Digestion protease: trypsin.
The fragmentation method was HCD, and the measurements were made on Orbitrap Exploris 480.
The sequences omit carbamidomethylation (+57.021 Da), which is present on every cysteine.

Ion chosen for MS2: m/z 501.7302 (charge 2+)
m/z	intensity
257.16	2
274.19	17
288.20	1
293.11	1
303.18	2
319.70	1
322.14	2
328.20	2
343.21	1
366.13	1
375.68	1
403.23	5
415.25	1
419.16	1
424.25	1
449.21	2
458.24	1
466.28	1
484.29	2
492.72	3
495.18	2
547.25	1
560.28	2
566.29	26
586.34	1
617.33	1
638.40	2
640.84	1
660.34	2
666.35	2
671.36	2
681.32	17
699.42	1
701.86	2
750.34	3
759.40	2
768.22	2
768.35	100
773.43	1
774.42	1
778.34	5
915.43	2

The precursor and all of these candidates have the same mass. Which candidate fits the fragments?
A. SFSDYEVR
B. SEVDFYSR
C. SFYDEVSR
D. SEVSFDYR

SFSDYEVR, candidate A.

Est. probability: 0.99
Annotation: y2 (274.19); y3 (403.23); y4 (566.29); y5 (681.32); y6 (768.35); y7 (915.43); b3 (322.14); y2-NH3 (257.16); y6-H2O (750.34); y6-H2O^2 (375.68); y7-H2O^2 (449.21); b4-H2O (419.16); int(YE) (293.11); int(SDY) (366.13)